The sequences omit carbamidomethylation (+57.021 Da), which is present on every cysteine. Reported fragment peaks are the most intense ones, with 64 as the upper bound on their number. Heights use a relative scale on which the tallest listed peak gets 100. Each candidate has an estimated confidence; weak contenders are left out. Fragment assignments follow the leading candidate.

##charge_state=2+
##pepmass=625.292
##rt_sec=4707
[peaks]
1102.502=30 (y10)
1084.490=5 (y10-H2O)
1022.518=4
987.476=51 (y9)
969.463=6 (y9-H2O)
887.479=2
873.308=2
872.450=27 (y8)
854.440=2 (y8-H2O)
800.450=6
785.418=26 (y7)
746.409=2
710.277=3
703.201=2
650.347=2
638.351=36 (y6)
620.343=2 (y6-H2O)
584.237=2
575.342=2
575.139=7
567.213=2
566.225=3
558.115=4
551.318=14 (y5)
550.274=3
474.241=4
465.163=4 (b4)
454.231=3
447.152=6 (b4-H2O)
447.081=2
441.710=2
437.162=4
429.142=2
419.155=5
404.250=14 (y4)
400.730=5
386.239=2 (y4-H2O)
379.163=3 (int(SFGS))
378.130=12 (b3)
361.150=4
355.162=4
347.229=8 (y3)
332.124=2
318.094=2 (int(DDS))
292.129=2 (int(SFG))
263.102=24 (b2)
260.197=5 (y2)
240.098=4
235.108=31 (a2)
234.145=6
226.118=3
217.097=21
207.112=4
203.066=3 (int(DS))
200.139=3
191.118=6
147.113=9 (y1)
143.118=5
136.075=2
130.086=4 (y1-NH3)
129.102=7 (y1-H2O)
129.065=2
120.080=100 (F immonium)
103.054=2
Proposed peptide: FDDSFSFGSIK - 99%
Modifications: none
Molecular formula: C58H80N12O19
Cleavages seen: 10 of 10
Source protein: Probable aquaporin TIP-type (KIW84_046050, A0A9D5AUZ4)
Location: 9-19
Organism: Pisum sativum
Observed mass: 1248.569 Da
Order not fixed by the main ion series: none

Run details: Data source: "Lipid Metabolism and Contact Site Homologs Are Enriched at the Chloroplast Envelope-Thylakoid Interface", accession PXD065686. Species of origin: Lathyrus oleraceus. Cleavage enzyme: trypsin. The measurements were made on Orbitrap Eclipse.